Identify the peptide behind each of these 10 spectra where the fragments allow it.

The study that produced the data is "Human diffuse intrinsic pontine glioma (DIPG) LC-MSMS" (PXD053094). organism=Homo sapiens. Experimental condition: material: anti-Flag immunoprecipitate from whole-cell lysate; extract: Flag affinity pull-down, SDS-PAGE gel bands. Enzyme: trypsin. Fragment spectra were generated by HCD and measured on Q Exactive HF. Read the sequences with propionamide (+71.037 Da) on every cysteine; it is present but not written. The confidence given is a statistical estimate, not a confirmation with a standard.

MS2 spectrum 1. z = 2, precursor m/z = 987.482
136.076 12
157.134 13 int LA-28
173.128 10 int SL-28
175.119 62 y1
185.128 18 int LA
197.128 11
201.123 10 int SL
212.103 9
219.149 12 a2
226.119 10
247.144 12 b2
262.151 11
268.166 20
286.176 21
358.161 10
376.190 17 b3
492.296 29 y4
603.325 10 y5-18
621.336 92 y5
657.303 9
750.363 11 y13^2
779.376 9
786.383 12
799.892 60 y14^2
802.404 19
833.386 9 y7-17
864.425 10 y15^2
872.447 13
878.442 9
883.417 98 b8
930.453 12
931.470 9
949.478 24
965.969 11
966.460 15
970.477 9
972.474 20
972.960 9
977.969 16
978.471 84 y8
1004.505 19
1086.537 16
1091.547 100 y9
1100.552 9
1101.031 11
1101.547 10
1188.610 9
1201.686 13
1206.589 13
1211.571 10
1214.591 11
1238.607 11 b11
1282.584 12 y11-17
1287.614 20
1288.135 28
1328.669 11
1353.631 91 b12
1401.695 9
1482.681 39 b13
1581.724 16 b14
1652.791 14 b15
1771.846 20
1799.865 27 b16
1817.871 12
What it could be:
  VFEVSLADLQNDEVAFR, carrying a sodium ion in place of a proton (+21.982 Da) at an undetermined site: fairly confident, 90%

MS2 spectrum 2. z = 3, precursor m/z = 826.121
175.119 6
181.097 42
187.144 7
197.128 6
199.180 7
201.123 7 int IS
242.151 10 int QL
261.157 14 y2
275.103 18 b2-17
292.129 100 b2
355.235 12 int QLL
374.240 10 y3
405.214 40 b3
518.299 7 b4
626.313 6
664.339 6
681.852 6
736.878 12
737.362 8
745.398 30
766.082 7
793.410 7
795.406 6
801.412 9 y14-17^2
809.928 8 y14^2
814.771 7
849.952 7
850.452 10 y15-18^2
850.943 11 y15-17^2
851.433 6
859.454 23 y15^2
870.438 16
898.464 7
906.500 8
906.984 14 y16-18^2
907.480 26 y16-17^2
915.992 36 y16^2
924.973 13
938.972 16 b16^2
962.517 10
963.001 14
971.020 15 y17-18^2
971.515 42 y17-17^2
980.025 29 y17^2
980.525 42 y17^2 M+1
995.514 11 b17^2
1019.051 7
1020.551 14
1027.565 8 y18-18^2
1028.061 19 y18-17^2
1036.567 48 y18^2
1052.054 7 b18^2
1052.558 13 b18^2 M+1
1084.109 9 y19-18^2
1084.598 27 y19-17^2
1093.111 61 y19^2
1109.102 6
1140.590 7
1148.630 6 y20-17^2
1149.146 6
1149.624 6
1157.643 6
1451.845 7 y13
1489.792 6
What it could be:
  YQLLQLVEPFGVISNHLILNK, carrying a potassium ion in place of a proton (+37.956 Da) at an undetermined site: fairly confident, 90%

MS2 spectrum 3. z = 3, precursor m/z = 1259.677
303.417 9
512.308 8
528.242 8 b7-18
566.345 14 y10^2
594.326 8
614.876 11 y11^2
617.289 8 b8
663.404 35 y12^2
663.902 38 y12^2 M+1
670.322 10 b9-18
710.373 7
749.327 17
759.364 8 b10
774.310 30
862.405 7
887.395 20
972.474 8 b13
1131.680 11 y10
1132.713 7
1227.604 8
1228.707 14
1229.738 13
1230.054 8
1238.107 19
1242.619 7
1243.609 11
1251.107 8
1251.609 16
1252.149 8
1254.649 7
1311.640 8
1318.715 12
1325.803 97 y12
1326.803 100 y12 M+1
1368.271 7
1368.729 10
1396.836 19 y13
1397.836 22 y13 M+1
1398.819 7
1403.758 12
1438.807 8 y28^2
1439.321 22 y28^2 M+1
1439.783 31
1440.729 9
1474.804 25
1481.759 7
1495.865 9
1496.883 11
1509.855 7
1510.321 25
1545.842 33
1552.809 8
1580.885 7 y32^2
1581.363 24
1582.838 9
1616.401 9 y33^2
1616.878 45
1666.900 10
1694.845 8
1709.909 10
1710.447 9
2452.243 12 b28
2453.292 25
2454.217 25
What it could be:
  GSSGASVAAAAAAAVAVVESMVTATEVAPPPPPVEVPIRK with a sodium ion in place of a proton (+21.982 Da) (unlocalised): tentative, 40%

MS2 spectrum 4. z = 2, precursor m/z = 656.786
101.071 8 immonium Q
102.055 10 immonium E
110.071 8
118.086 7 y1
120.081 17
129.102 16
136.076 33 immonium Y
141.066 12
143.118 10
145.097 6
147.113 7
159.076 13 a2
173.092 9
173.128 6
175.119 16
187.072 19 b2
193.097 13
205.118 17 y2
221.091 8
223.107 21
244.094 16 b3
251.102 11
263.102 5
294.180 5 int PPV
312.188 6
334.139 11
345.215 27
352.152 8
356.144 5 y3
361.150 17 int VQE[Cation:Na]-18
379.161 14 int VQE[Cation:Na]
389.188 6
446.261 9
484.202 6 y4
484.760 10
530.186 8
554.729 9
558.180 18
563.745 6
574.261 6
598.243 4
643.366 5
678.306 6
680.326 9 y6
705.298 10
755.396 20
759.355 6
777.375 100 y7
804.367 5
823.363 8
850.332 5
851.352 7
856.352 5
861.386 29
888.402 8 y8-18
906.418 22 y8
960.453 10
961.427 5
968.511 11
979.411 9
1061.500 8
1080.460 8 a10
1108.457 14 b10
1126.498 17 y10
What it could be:
  ADGYEPPVQESV with a sodium ion in place of a proton (+21.982 Da) (unlocalised): fairly confident, 90%

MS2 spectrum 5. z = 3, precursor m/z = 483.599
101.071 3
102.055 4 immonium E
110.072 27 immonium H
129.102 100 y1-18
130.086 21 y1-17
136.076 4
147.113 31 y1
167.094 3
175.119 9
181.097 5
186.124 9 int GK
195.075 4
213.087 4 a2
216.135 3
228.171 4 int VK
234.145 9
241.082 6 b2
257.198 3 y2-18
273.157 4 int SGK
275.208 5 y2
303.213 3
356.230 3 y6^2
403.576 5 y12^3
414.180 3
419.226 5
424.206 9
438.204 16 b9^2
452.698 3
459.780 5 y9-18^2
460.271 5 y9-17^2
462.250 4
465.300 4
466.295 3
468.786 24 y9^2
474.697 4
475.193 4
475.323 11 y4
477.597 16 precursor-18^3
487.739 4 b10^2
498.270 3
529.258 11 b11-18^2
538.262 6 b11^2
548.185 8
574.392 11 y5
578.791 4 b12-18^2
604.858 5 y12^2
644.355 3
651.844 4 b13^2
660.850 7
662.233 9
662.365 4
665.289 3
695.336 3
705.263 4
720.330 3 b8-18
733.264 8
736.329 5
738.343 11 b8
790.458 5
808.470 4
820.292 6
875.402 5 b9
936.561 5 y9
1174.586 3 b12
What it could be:
  [Glu->pyro-Glu]-EESGKPGAHVTVKK: leaning, 70%

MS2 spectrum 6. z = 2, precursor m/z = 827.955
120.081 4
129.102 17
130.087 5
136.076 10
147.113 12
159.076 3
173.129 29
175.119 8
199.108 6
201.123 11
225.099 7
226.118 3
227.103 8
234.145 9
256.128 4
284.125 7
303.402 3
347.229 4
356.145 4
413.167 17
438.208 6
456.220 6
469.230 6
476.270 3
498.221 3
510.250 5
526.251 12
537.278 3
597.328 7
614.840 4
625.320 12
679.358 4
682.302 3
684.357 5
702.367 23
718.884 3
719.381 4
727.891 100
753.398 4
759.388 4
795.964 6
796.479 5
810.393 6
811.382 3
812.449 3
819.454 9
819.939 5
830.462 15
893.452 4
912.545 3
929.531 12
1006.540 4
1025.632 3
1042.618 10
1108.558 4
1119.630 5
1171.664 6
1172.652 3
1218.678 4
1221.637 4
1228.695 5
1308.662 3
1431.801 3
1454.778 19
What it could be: not identified

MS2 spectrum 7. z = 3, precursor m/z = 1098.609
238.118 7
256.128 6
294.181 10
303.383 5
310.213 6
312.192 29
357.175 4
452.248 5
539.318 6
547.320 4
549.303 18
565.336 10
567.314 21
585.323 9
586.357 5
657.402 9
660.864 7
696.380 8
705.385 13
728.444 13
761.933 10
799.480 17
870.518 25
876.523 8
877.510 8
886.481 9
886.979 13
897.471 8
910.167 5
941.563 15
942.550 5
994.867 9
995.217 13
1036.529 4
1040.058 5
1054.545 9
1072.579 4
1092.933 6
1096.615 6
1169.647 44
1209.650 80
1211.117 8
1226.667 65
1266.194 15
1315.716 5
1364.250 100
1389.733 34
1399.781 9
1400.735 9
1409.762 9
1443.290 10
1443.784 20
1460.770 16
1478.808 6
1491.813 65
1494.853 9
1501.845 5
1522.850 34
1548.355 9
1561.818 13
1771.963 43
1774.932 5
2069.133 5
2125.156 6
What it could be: no peptide assigned

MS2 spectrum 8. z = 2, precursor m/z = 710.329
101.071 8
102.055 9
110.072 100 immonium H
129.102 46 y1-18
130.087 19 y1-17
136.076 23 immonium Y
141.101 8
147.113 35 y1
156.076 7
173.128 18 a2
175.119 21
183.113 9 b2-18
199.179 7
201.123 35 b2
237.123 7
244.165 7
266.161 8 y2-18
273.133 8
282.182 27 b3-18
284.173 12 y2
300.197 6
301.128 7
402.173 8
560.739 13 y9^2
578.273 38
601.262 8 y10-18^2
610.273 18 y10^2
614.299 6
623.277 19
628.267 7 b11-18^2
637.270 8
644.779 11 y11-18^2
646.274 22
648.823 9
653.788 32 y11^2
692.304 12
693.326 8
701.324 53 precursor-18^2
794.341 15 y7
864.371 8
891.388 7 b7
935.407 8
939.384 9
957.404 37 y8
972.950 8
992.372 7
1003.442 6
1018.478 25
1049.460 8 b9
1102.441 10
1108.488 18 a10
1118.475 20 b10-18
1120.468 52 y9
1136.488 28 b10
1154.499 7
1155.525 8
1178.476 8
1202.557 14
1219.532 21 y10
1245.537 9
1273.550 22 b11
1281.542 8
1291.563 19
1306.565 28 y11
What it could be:
  ISVYYNEASSHK with a sodium ion in place of a proton (+21.982 Da); the site is not settled: fairly confident, 90%

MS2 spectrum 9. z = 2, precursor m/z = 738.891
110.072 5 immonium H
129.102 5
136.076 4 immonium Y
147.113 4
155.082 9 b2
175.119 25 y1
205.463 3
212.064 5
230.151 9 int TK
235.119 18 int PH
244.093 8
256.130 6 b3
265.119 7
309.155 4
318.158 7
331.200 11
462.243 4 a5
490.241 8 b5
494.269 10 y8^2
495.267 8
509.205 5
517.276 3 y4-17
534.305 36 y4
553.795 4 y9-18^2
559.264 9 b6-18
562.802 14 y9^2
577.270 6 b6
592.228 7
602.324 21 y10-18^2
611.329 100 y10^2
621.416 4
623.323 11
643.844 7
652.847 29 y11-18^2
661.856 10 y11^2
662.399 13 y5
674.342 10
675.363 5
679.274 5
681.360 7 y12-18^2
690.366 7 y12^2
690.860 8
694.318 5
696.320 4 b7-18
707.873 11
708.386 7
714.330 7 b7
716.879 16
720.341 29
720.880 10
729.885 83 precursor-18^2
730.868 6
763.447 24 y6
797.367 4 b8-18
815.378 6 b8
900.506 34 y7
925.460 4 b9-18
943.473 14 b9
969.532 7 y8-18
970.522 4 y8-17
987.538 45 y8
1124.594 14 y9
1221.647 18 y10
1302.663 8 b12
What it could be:
  PGTPHSHTKPYVR: confident, 99%
Peptide ends: one end was not made by the enzyme; Order taken from the database: P10-V12

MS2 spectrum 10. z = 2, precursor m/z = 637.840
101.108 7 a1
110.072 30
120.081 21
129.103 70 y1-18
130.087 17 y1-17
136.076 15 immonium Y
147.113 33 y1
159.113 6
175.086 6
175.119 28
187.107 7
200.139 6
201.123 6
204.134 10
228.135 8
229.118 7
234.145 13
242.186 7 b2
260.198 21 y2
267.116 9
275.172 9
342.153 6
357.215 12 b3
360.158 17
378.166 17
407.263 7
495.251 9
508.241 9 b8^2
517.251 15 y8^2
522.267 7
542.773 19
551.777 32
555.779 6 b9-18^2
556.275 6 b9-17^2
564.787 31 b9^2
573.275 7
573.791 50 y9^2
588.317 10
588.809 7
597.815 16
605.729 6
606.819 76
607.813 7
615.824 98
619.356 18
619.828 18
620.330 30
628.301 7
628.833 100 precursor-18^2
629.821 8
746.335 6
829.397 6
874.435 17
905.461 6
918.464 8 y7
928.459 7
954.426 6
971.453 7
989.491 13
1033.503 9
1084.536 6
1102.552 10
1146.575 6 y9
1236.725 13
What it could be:
  KIDKYTEVLK + a calcium ion in place of two protons (+37.947 Da) (site open): fairly confident, 90%